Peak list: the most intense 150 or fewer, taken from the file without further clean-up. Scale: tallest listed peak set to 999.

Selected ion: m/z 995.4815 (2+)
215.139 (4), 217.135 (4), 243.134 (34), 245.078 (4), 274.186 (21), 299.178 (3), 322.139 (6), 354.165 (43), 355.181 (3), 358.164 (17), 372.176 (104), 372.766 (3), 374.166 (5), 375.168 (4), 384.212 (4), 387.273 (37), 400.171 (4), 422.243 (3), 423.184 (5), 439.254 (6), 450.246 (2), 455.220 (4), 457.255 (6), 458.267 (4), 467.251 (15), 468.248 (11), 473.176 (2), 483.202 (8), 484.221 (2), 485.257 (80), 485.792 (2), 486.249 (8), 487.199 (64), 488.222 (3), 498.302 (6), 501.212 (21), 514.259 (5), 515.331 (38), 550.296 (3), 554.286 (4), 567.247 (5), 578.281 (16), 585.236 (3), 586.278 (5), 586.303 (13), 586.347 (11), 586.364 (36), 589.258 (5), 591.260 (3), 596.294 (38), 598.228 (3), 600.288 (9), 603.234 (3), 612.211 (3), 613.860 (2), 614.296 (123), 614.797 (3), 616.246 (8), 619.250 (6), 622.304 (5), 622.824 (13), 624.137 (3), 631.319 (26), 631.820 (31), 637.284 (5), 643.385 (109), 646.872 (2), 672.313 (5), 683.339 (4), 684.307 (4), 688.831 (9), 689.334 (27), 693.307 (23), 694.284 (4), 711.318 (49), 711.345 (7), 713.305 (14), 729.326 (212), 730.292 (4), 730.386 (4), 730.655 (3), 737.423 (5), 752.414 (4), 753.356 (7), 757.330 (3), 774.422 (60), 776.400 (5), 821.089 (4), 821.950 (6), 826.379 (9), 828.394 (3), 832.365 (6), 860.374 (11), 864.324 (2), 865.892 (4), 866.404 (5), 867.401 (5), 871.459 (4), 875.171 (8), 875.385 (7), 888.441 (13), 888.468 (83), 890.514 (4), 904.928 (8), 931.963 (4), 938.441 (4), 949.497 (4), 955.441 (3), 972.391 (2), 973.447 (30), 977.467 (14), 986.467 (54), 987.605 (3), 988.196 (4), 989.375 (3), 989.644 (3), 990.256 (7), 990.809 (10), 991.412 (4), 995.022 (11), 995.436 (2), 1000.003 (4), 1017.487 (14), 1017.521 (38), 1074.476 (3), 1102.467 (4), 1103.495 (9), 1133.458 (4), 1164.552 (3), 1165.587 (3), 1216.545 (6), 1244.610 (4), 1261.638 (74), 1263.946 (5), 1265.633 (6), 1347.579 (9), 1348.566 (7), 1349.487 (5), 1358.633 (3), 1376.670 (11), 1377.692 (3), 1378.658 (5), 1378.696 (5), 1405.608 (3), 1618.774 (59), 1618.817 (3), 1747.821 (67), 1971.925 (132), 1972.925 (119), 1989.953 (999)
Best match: EIELEDPFENMGAQLVR (99%)
Monoisotopic mass: 1988.9513 Da; Intensity explained: 75%; Bond coverage: 14 of 16; Species: Akkermansia muciniphila; Neutral mass: 1988.948 Da; Order not shown by the fragments: E1-I2, V16-R17
Peaks accounted for:
y2+ 274.186
y3+ 387.273
y4+ 515.331
y5+ 586.364
y6+ 643.385
y7+ 774.422
y8+ 888.468
y9+ 1017.521
y11+ 1261.638
y11++ 631.319
y12+ 1376.670
y12++ 688.831
y13++ 753.356
y14+ 1618.774
y15+ 1747.821
b2+ 243.134
b3+ 372.176
b4+ 485.257
b5+ 614.296
b6+ 729.326
b7+ 826.379
b8+ 973.447
b9+ 1102.467
b10+ 1216.545
b11+ 1347.579
y4-NH3+ 498.302
y11-NH3+ 1244.610
y11-H2O++ 622.304
y12-H2O+ 1358.633
y15-NH3++ 865.892
b3-H2O+ 354.165
b4-H2O+ 467.251
b5-H2O+ 596.294
b6-H2O+ 711.318
b8-H2O+ 955.441
a2+ 215.139
a5+ 586.303
precursor-H2O++ 986.467
precursor+ 1989.953
int. ED 245.078
int. PFE 374.166
int. ELED 487.199
int. PFENM 619.250
y11++ isotope 631.820

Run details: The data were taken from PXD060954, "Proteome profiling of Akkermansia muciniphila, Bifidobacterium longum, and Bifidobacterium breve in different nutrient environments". Sample: Akkermansia muciniphila ATCC BAA-835. Sample conditions: strain: ATCC BAA-835; treatment: monoculture; medium: BHI base medium; material: cell pellet; time: 24 h. The protease used was trypsin. Instrument | timsTOF Pro.